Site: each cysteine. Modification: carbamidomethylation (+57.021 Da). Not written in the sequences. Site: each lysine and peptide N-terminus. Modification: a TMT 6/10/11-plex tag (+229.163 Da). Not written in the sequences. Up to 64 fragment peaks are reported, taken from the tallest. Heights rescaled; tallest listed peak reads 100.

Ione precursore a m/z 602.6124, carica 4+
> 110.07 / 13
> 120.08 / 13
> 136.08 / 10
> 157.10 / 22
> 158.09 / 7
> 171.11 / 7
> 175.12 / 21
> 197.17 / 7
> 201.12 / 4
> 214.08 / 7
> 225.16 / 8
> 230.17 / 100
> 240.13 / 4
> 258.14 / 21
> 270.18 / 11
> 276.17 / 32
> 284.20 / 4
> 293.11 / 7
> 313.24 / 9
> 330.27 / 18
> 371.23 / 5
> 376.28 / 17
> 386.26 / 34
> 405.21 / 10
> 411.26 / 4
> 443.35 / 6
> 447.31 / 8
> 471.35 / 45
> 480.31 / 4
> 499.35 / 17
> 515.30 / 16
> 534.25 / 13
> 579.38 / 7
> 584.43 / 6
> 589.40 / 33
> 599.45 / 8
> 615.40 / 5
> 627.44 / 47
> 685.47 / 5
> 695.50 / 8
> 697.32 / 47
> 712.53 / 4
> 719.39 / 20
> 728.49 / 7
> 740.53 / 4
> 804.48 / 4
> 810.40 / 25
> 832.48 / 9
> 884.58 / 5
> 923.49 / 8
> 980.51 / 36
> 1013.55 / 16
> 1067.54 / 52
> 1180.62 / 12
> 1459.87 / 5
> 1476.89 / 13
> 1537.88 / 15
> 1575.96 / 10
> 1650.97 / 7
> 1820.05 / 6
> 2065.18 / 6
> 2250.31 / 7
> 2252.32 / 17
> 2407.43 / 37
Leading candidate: IGDFGLVTSLKNDGKR
Chance of being right: 0.90
Modifications: only the fixed ones
Chemical formula: C99[13C]12H186N25[15N]3O30
Precursor error: +0.1 ppm
Bond coverage: 7 of 15
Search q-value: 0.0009
Protein's organism: Homo sapiens
Measured neutral mass: 2406.420 Da
Residues the ladder does not order: G2-D3, F4-G5, T8-D13, G14-K15
Peak annotations: imm(F) (120.08); y1-NH3 (158.09); y1 (175.12); tag ion (230.17); b3 (515.30); y3 (589.40); b5 (719.39); a6 (804.48); b6 (832.48); y9-NH3 (1459.87); y9 (1476.89); y10 (1575.96); y15 (2065.18); parent (2407.43)

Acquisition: Origin (species): Homo sapiens. The sample: strain: iPSC line with NKX2-1 GFP and SFTPC tdTomato reporters; material: iPSC-derived alveolar epithelial type 2 cells; genotype: doxycycline-inducible KRAS G12D in AAVS1; extract: whole proteome; tmt mix: doxycycline vs vehicle. The proteins underwent trypsin digestion. These spectra were measured on Q Exactive HF-X. Charge deconvolution was applied to those fragments whose charge was readable.